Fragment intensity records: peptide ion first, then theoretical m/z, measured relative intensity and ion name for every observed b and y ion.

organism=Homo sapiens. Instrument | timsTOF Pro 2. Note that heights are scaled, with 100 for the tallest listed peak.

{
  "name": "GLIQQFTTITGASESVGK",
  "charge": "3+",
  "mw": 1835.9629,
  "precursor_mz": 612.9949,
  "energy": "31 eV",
  "mz": [390.235, 418.211, 474.753, 519.277, 606.309, 649.335, 677.346, 687.382, 734.368, 777.394, 788.430, 835.416, 889.478, 890.478, 1002.562, 1049.547, 1150.595, 1231.668],
  "intensity": [40, 100, 71, 78, 32, 79, 63, 40, 44, 27, 10, 57, 51, 26, 41, 21, 17, 26],
  "annotation": ["y4", "y9++", "y10++", "y5", "y6", "y13++", "y7", "b6", "y8", "y15++", "b7", "y9", "b8", "y17++", "b9", "y11", "y12", "b12"]
}

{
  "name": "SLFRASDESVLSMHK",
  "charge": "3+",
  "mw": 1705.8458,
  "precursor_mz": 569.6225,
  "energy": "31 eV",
  "mz": [284.172, 415.212, 497.235, 502.244, 575.330, 603.312, 615.328, 646.828, 662.362, 714.397, 753.872, 777.389, 801.429, 810.414, 906.432, 930.471, 993.464, 1092.532],
  "intensity": [8, 36, 33, 94, 62, 55, 100, 66, 55, 52, 98, 43, 51, 7, 75, 58, 36, 47],
  "annotation": ["y2", "y3", "b9++", "y4", "b5", "b11++", "y5", "b12++", "b6", "y6", "y13++", "b7", "y7", "y14++", "b8", "y8", "b9", "b10"]
}

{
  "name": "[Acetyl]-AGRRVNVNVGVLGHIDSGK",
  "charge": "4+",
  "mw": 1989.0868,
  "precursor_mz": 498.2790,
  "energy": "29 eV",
  "mz": [291.166, 328.672, 357.182, 398.233, 406.193, 413.725, 455.254, 463.259, 483.279, 504.789, 519.277, 533.299, 541.304, 582.347, 582.833, 639.375, 656.336, 667.886, 713.358, 736.416, 826.442, 925.510, 1008.570, 1065.591],
  "intensity": [84, 87, 87, 40, 37, 52, 68, 52, 41, 41, 41, 100, 46, 51, 55, 58, 34, 86, 49, 43, 24, 23, 35, 27],
  "annotation": ["y3", "y6++", "y7++", "b7++", "y4", "y8++", "b8++", "y9++", "b4", "b9++", "y5", "b10++", "y11++", "b5", "b11++", "b12++", "y6", "b13++", "y7", "b14++", "y8", "y9", "b9", "b10"]
}

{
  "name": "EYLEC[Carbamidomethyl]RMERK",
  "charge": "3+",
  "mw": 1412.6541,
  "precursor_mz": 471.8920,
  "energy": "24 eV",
  "mz": [293.113, 360.203, 440.218, 504.739, 561.281, 563.297, 642.813],
  "intensity": [22, 5, 45, 62, 100, 10, 32],
  "annotation": ["b2", "y5++", "y6++", "y7++", "y8++", "y4", "y9++"]
}

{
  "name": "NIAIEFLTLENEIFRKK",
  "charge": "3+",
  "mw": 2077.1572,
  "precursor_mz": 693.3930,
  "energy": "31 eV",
  "mz": [228.134, 299.171, 412.255, 467.777, 532.298, 541.298, 578.377, 588.840, 639.364, 688.366, 691.461, 695.906, 769.440, 801.451, 833.962, 890.504, 902.498, 926.022, 934.547, 982.564, 1063.589, 1176.674, 1277.721],
  "intensity": [11, 7, 7, 6, 17, 7, 8, 10, 14, 6, 8, 11, 9, 8, 31, 40, 7, 100, 12, 3, 9, 5, 4],
  "annotation": ["b2", "b3", "b4", "y7++", "y8++", "b5", "y4", "y9++", "y10++", "b6", "y5", "y11++", "y12++", "b7", "y13++", "y14++", "b8", "y15++", "y7", "y16++", "y8", "y9", "y10"]
}

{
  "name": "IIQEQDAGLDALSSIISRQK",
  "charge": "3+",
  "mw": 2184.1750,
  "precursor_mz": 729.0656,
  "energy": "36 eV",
  "mz": [355.234, 484.277, 516.314, 631.389, 694.399, 727.362, 729.917, 851.460, 915.981, 918.537, 980.011, 1031.621, 1102.658],
  "intensity": [25, 30, 39, 52, 44, 22, 100, 52, 31, 20, 39, 25, 22],
  "annotation": ["b3", "b4", "y9++", "y5", "y13++", "b6", "y14++", "y16++", "y17++", "y8", "y18++", "y9", "y10"]
}

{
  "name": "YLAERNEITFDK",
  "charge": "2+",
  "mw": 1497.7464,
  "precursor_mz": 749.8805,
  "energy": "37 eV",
  "mz": [277.155, 409.208, 477.234, 510.256, 633.336, 752.383, 866.425, 876.421, 989.505, 1222.606, 1352.648],
  "intensity": [36, 19, 67, 58, 27, 100, 54, 22, 46, 12, 12],
  "annotation": ["b2", "y3", "b4", "y4", "b5", "y6", "y7", "b7", "b8", "y10", "b11"]
}